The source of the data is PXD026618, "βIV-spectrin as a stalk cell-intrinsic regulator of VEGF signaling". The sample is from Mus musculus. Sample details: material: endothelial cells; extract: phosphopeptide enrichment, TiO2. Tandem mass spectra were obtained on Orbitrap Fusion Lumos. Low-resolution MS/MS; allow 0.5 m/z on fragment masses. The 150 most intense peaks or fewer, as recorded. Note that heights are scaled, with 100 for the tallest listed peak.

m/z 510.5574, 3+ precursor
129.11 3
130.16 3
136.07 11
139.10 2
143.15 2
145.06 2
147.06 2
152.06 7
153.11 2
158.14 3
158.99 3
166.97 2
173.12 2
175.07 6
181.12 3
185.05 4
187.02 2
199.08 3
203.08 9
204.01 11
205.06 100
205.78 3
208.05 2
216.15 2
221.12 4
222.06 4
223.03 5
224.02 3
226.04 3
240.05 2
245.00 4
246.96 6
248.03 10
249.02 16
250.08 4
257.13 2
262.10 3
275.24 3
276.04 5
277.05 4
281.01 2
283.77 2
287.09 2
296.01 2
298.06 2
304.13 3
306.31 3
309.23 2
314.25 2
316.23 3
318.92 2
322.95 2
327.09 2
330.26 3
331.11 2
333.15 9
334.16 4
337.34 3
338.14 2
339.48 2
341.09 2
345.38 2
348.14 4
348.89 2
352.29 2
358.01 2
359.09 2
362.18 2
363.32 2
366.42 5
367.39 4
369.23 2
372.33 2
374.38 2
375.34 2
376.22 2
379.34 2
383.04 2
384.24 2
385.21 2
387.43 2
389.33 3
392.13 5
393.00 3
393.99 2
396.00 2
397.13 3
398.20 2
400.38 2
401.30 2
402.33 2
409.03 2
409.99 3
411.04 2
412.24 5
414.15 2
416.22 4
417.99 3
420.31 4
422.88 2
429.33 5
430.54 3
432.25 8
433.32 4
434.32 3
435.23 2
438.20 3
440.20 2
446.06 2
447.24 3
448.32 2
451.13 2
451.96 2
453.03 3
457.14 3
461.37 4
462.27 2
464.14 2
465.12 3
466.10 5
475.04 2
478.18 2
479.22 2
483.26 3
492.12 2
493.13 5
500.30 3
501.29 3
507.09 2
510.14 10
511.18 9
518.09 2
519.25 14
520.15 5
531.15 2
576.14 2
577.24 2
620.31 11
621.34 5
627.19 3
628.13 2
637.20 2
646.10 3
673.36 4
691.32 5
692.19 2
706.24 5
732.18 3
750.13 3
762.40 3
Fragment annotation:
y1 175.07
b4-H3PO4++ 205.06
y2 262.10
b2 296.01
y3 333.15
y4 432.25
b4 507.09
y5 519.25
y5 13C 520.15
y6 620.31
y6 13C 621.34
y7 691.32
y7 13C 692.19
y8 762.40
Suggested sequence: QS(+79.97)PNSSSAATSVASR - fair, 70%; or QSPNS(+79.97)SSAATSVASR - speculative, 15%; or QSPNSSS(+79.97)AATSVASR - speculative, 10%